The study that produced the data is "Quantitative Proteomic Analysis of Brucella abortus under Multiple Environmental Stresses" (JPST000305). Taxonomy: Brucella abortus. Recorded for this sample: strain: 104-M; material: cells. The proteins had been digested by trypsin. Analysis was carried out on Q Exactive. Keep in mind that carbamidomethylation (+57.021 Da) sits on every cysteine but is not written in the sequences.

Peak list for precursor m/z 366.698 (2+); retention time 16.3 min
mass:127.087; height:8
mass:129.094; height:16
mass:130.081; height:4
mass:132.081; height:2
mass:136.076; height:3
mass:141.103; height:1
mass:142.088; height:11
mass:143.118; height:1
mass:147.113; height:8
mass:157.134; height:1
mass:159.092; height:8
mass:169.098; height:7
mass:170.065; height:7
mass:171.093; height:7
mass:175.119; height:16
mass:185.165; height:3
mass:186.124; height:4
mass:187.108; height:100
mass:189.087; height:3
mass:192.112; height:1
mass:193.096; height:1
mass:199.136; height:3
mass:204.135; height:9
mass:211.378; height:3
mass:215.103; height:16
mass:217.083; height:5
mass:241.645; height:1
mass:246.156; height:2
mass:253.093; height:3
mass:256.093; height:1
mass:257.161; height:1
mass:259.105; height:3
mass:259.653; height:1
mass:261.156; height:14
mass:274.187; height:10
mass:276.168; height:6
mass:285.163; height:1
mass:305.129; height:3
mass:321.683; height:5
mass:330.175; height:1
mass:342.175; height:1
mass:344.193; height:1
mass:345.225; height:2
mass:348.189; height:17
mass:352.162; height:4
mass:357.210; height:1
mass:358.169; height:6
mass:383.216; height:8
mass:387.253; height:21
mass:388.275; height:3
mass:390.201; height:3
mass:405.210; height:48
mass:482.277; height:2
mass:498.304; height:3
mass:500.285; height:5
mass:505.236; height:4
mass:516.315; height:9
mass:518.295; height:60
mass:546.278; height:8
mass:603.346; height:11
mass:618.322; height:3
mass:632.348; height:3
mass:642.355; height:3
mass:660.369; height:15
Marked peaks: 147.113: y1, 204.135: y2, 261.156: y3, 348.189: y4, 405.210: y5, 518.295: y6, 259.653: y6++, 215.103: b2, 186.124: y2-H2O, 330.175: y4-H2O, 500.285: y6-H2O, 187.108: a2, 259.105: int. GSGG
Best candidate: DVIGSGGK
Reliability: 99%
Lower-ranked matches: nothing close
Mods: none; Molecular formula: C30H53N9O12; Theoretical neutral mass: 731.3814 Da; Bond coverage: 6 of 7; Protein: Polyribonucleotide nucleotidyltransferase (pnp, Q57A96); Species: Brucella abortus; Neutral mass: 731.381 Da